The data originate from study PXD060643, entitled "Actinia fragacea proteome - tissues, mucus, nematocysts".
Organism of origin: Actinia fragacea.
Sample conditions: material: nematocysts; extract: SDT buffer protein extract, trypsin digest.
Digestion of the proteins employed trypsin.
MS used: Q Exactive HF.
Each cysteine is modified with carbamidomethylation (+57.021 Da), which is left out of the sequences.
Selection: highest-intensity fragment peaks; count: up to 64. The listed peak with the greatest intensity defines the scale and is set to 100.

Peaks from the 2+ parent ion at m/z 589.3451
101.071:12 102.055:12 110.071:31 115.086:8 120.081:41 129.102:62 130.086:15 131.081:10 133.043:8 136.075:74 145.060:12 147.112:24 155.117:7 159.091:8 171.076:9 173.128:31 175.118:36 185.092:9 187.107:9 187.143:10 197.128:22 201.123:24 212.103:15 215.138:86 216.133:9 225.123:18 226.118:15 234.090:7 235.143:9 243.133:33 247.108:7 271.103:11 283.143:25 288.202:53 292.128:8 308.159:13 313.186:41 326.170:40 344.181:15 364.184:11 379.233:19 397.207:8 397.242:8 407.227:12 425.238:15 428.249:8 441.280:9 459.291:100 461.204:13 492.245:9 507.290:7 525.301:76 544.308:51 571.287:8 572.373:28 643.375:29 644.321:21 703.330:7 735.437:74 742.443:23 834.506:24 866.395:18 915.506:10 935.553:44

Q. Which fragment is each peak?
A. [(102.055, "a1"), (129.102, "y1-H2O"), (130.086, "y1-NH3"), (136.075, "immonium Y"), (147.112, "y1"), (173.128, "int. TV-CO"), (185.092, "int. PS"), (201.123, "int. TV"), (215.138, "a2"), (216.133, "int. SK"), (225.123, "b2-H2O"), (243.133, "b2"), (313.186, "int. PSK"), (326.170, "b3-H2O"), (344.181, "b3"), (364.184, "int. TVY"), (425.238, "b4-H2O"), (441.280, "y4-H2O"), (459.291, "y4"), (507.290, "b9-H2O++"), (572.373, "y5"), (735.437, "y6"), (834.506, "y7"), (935.553, "y8")]

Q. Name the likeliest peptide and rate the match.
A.
1. ELTVYLPSKK | 99%

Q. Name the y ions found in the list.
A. y1, y4, y5, y6, y7 and y8.

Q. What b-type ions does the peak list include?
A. b2 and b3.